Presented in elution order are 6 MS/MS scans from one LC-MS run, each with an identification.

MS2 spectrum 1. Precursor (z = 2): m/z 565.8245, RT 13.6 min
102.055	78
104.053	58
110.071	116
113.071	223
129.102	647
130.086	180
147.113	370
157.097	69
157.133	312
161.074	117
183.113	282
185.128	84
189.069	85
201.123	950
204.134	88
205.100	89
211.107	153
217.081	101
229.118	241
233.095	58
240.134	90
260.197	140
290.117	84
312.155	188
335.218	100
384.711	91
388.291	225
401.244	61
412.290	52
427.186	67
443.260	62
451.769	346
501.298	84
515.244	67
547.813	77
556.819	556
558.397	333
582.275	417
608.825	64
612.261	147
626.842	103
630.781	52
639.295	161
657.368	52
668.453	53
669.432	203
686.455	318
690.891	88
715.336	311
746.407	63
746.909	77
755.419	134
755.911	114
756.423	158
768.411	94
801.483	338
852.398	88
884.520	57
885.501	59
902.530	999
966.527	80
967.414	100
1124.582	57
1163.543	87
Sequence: EVTDQGIKIK
Match confidence: 99%
Modified residues: none; Bond coverage: 8 of 9
Labelled peaks: a1 = 102.06, y1-H2O = 129.10, y1-NH3 = 130.09, y1 = 147.11, a2 = 201.12, b2-H2O = 211.11, int. TD = 217.08, b2 = 229.12, y2 = 260.20, b3-H2O = 312.16, y6-NH3 2+ = 335.22, y3 = 388.29, y7 2+ = 401.24, int. GIKI = 412.29, b4-H2O = 427.19, y8-NH3 2+ = 443.26, y8 2+ = 451.77, y9 2+ = 501.30, prec-H2O 2+ = 556.82, y5 = 558.40, b6-H2O = 612.26, y6-NH3 = 669.43, y6 = 686.46, y7 = 801.48, y8-H2O = 884.52, y8-NH3 = 885.50, y8 = 902.53, b9-H2O = 966.53
Another precursor seems to contribute: GMTMNPVDHPNGGGEGK (3+), giving b2 = 189.07, y2 = 204.13, b3 = 290.12, y8 = 715.34, y9 = 852.40, y12 = 1163.54

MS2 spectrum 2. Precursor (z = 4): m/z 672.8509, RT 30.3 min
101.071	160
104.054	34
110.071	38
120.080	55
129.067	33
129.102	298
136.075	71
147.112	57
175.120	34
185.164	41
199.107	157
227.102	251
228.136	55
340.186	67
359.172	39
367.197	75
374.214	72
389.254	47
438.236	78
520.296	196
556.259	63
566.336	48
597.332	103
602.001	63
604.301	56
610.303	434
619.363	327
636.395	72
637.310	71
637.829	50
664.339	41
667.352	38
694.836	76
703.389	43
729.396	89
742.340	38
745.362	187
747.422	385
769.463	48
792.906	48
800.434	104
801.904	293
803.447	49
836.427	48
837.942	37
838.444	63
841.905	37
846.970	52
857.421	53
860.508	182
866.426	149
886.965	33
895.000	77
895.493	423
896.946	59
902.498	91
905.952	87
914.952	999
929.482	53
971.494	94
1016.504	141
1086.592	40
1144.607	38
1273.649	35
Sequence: KFIMVQLPELTDEKSEAYKAGYK
Match confidence: 90%
Modified residues: none; Bond coverage: 19 of 22
Labelled peaks: imm(Q) = 101.07, imm(M) = 104.05, imm(F) = 120.08, int. AG = 129.07, y1-H2O = 129.10, imm(Y) = 136.08, y1 = 147.11, int. PE-CO = 199.11, int. PE = 227.10, int. VQ = 228.14, int. LPE = 340.19, int. MVQ = 359.17, y3 = 367.20, b6 2+ = 374.21, b3 = 389.25, y4 = 438.24, b4 = 520.30, int. PELTD = 556.26, y5 = 566.34, y16 3+ = 610.30, b5 = 619.36, y12 2+ = 694.84, y6 = 729.40, y13 2+ = 745.36, b6 = 747.42, y14-H2O 2+ = 792.91, y7 = 800.43, y14 2+ = 801.90, y15-H2O 2+ = 857.42, b7 = 860.51, y15 2+ = 866.43, y16-H2O 2+ = 905.95, y16 2+ = 914.95, y8 = 929.48, y17 2+ = 971.49, y9 = 1016.50, b9 = 1086.59, y10 = 1144.61, y11 = 1273.65

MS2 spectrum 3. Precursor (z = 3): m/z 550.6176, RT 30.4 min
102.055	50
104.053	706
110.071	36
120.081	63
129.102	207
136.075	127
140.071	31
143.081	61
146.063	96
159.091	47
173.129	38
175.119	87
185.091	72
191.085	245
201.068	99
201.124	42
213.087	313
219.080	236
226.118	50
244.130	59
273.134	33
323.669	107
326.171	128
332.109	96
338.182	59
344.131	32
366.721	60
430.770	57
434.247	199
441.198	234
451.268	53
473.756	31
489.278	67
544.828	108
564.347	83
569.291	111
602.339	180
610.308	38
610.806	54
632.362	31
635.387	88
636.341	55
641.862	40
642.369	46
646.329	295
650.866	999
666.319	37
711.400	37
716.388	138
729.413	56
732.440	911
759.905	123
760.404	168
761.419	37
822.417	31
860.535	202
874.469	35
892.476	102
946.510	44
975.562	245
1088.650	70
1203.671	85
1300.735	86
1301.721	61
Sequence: MSMPDIDKPALIYR
Match confidence: 99%
Modified residues: none; Bond coverage: 13 of 13
Labelled peaks: imm(M) = 104.05, imm(Y) = 136.08, y1 = 175.12, int. PD-CO = 185.09, a2 = 191.09, b2-H2O = 201.07, int. PD = 213.09, b2 = 219.08, int. DK = 244.13, int. PDI = 326.17, b3-H2O = 332.11, y2 = 338.18, y6 2+ = 366.72, y7 2+ = 430.77, y11 3+ = 434.25, int. PDID = 441.20, y3 = 451.27, y9 2+ = 544.83, y4 = 564.35, int. PDIDK = 569.29, y10 2+ = 602.34, y5 = 635.39, y11-H2O 2+ = 641.86, y11-H2O 2+ isotope = 642.37, y11 2+ = 650.87, y12 2+ = 716.39, y6 = 732.44, y13 2+ = 759.91, y13 2+ isotope = 760.40, y7 = 860.54, y8 = 975.56, y9 = 1088.65, y10 = 1203.67, y11 = 1300.74

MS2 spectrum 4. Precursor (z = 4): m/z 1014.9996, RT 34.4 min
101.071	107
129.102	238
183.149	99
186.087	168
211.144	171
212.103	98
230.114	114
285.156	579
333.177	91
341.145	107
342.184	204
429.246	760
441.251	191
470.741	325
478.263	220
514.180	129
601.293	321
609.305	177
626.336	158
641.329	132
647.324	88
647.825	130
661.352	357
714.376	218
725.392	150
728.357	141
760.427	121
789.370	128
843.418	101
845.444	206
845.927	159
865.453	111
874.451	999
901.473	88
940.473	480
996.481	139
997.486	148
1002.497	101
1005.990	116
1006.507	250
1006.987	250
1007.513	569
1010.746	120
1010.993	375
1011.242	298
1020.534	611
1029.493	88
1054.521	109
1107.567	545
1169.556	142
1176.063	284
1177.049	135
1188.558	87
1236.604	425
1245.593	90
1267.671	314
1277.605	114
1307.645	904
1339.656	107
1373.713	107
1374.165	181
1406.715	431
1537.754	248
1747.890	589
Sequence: QTEGDYIKFKTPADIPQNLKWEDGLDNPEIGDPNAK
Match confidence: 90%
Modified residues: none; Bond coverage: 10 of 35
Labelled peaks: a1 = 101.07, y1-H2O = 129.10, b2-H2O = 212.10, b2 = 230.11, b3-H2O = 341.15, y4 = 429.25, y9 2+ = 470.74, b5-NH3 = 514.18, y6 = 601.29, b11-H2O 2+ = 647.32, b11-NH3 2+ = 647.83, y7 = 714.38, b14-NH3 2+ = 789.37, y8 = 843.42, b15-NH3 2+ = 845.93, y9 = 940.47, y18-NH3 2+ = 997.49, y18 2+ = 1005.99, prec-NH3 4+ = 1010.75, prec-NH3 4+ isotope = 1010.99, prec-NH3 4+ 2nd isotope = 1011.24, y10 = 1054.52, y11 = 1169.56, y13 = 1339.66

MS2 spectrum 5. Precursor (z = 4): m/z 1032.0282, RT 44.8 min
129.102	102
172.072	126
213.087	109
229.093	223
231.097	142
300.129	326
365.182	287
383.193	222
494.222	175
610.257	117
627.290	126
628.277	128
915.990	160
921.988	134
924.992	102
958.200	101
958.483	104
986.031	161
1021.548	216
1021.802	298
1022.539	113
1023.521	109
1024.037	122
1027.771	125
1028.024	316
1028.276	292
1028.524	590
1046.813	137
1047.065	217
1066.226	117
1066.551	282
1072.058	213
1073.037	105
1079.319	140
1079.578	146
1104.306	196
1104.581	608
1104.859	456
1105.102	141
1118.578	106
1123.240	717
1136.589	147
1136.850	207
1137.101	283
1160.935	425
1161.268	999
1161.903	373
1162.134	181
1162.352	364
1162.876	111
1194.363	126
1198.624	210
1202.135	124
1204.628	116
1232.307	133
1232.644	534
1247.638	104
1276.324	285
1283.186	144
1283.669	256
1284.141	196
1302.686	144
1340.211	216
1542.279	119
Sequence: NGGAMTLLGNLPDHMTVFLGDKANGSLEINGGRLLMGQGR
Match confidence: 90%
Modified residues: none; Bond coverage: 13 of 39
Labelled peaks: b2 = 172.07, b3 = 229.09, b4 = 300.13, b7-H2O = 627.29, b7-NH3 = 628.28, y18 2+ = 921.99, y19 2+ = 986.03, prec-NH3 4+ = 1027.77, prec-NH3 4+ isotope = 1028.02, prec-NH3 4+ 2nd isotope = 1028.28, y29 3+ = 1028.52, y30 3+ = 1066.23, y30 3+ isotope = 1066.55, y21 2+ = 1072.06, y32 3+ = 1123.24, y33 3+ = 1160.94, y33 3+ isotope = 1161.27, y34 3+ = 1198.62, y23 2+ = 1202.14, y35 3+ = 1232.31, y35 3+ isotope = 1232.64, y29 2+ = 1542.28

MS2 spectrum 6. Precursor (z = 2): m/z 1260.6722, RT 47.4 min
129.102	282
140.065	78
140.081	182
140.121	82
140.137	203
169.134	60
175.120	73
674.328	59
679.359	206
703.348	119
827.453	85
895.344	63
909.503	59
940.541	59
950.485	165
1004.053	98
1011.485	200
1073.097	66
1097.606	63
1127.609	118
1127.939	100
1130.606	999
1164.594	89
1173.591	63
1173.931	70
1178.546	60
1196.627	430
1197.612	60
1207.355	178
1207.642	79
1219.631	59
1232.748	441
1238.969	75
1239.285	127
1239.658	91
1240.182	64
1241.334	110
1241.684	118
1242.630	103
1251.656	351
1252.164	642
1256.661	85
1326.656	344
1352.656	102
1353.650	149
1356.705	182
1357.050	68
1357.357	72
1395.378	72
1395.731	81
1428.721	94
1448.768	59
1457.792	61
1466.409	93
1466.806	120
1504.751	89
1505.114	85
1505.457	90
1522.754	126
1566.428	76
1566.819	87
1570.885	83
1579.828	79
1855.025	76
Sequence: FFRLDRDIPIFGLVQPMVDGGK
Match confidence: 90%
Modified residues: none; Bond coverage: 6 of 21
Labelled peaks: y1-H2O = 129.10, b5 = 679.36, y7 = 703.35, b15 2+ = 909.50, b7 = 950.49, b18 2+ = 1073.10, b19 2+ = 1130.61, prec-H2O 2+ = 1251.66, prec-NH3 2+ = 1252.16, b10-NH3 = 1256.66, y14 = 1457.79, y15 = 1570.89

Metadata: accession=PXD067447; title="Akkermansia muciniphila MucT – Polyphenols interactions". Source organism: Akkermansia muciniphila ATCC BAA-835. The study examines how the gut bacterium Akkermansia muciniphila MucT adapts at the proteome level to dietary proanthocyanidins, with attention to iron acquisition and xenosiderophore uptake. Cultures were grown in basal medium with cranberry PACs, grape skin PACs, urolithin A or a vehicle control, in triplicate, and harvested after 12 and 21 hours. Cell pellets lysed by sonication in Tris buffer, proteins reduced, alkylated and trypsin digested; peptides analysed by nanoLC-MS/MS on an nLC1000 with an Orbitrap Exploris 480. Enzymatic digestion was performed using trypsin. Which instrument and fragmentation? Orbitrap Exploris 480 and HCD.